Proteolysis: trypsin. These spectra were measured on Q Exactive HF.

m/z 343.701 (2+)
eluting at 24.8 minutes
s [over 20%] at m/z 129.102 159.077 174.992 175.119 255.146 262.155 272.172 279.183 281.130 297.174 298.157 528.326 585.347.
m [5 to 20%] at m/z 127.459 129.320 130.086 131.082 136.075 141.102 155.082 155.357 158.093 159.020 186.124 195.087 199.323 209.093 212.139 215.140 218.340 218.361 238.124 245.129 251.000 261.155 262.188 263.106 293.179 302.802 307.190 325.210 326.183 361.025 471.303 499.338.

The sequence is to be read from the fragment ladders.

The uncharged mass of the precursor at m/z 343.701 (2+) is 685.387 Da.

The y series is read from the C-terminus and starts from water plus a proton (19.018):
y1 175.119: +156.101 = R
y2 272.172: +97.053 = P
y4 471.303: +199.131 = possibly A + K (order not shown)
y5 528.326: +57.023 = G
y6 585.347: +57.021 = G
From the final y ion to the whole peptide (MH+): 101.05 = T

Sequence with mass gaps: TGG(199.131 Da)PR.

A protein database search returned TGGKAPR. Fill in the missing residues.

199.131: KA, 199.132 by calculation
Peptide mass: 685.387 Da (calculated).

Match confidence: near certain
Peak identities: 175.119 y1 | 272.172 y2 | 471.303 y4 | 528.326 y5 | 585.347 y6 | 293.179 y6²⁺ | 159.077 b2 | 158.093 y1-NH3 | 255.146 y2-NH3 | 326.183 b4-H2O | 131.082 a2